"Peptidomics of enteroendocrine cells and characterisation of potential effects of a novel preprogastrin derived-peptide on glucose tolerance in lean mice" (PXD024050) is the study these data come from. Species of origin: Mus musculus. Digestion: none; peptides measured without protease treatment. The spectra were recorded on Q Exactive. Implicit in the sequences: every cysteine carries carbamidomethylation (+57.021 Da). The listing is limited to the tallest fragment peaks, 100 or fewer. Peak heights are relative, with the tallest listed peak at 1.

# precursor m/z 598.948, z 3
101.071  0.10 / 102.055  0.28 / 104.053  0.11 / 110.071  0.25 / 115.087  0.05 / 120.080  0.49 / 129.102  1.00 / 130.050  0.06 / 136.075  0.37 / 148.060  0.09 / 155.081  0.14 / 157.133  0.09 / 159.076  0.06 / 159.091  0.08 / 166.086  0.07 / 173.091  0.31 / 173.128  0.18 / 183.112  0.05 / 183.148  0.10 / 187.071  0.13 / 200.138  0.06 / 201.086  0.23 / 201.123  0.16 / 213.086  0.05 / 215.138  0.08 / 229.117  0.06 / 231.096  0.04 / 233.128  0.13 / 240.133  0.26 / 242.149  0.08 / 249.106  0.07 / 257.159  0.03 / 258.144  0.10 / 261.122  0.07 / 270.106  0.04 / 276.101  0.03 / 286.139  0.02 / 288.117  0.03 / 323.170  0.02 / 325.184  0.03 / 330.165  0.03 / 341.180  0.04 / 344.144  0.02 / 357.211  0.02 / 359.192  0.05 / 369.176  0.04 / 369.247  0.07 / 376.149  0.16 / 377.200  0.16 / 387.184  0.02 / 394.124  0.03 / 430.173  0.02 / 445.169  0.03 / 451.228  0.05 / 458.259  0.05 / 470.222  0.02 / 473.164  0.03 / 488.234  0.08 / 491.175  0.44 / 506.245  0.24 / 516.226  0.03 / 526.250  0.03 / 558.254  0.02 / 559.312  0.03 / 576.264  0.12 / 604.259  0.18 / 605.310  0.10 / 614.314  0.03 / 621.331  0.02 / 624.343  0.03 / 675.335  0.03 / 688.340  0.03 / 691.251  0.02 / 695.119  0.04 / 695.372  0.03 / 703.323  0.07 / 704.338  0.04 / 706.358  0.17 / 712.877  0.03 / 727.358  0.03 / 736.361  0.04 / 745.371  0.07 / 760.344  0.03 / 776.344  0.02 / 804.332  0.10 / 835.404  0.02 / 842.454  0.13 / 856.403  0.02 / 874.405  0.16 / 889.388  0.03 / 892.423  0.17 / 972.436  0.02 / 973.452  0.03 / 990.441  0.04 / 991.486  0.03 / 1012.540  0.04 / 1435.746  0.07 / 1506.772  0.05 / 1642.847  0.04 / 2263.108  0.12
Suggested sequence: AEPYDDIVGETVEKTE 99%
PTMs: none; Explained intensity: 41%; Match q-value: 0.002; Protein match: Microtubule-associated protein 4 (Map4, P27546); Protein's organism: Mus musculus; Residues the ladder does not order: A1-E2, P3-D6
Peak assignments: 148.060 y1; 249.106 y2; 377.200 y3; 506.245 y4; 605.310 y5; 706.358 y6; 835.404 y7; 892.423 y8; 991.486 y9; 201.086 b2; 691.251 b6; 804.332 b7; 130.050 y1-H2O; 231.096 y2-H2O; 359.192 y3-H2O; 488.234 y4-H2O; 688.340 y6-H2O; 874.405 y8-H2O; 173.091 a2; 776.344 a7; 270.106 internal GET-H2O; 286.139 internal VGE; 288.117 internal GET; 330.165 internal ETV; 344.144 internal DDI; 357.211 internal VEK; 376.149 internal PYD; 387.184 internal VGET; 394.124 internal YDD; 458.259 internal TVEK; 491.175 internal PYDD; 604.259 internal PYDDI; 703.323 internal PYDDIV; 102.055 imm(E); 136.075 imm(Y)